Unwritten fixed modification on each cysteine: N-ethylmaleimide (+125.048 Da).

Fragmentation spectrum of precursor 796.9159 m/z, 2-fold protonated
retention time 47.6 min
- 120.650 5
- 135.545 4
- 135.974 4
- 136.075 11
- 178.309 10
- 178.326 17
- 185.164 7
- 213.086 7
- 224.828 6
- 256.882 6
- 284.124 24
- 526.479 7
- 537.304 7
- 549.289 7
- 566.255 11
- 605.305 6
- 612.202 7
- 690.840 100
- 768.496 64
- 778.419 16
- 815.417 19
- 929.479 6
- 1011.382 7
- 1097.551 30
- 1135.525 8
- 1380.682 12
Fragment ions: 815.417 y7+; 929.479 y8+; 1097.551 y10+; 549.289 y10++; 1380.682 y13+; 690.840 y13++; 778.419 b8+; 185.164 a2+; 213.086 int(DP); 284.124 int(PAD)
Leading candidate: IVPADPANPLSNEQK
Est. probability: 0.90
Mods: none
Precursor error: -2.1 ppm
Share of listed intensity explained: 56%
Backbone bonds with an ion: 4 of 14
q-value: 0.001
Source protein: Acetyl-CoA carboxylase (FGENESH: predicted gene_1.238, A0A0K3C6V6)
Residues whose order the peaks leave open: I1-V2, P3-D5, P6-A7, P9-K15

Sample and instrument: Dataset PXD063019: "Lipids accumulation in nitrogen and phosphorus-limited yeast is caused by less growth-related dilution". Organisms in this study: Yarrowia lipolytica and Rhodotorula toruloides. Recorded for this sample: strain: IFO0880; material: cells; method: label-free data-dependent acquisition, Orbitrap Fusion Lumos. Proteins were subjected to digestion with trypsin. Fragmentation by HCD.